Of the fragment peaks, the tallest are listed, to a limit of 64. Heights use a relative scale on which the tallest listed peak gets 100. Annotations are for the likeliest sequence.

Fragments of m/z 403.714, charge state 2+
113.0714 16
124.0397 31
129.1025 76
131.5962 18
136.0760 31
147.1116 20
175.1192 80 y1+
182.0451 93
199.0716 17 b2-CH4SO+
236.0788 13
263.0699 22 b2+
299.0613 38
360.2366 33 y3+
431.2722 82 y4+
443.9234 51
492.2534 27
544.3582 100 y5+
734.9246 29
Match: DM(ox)LAGKR
Chance of being right: 99%
Chemical formula: C32H59N11O11S
Matched intensity: 43%
Backbone bonds with an ion: 4 of 6
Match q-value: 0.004
Precursor neutral mass: 805.413 Da

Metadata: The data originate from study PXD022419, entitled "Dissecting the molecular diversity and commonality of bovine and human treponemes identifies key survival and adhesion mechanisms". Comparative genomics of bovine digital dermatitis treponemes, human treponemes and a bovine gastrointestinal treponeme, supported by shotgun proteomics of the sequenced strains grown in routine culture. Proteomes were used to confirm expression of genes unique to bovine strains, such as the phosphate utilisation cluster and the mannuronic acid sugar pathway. Conditions of this sample: material: cell pellet. The peptides result from digestion with trypsin. MS/MS acquired on Q Exactive.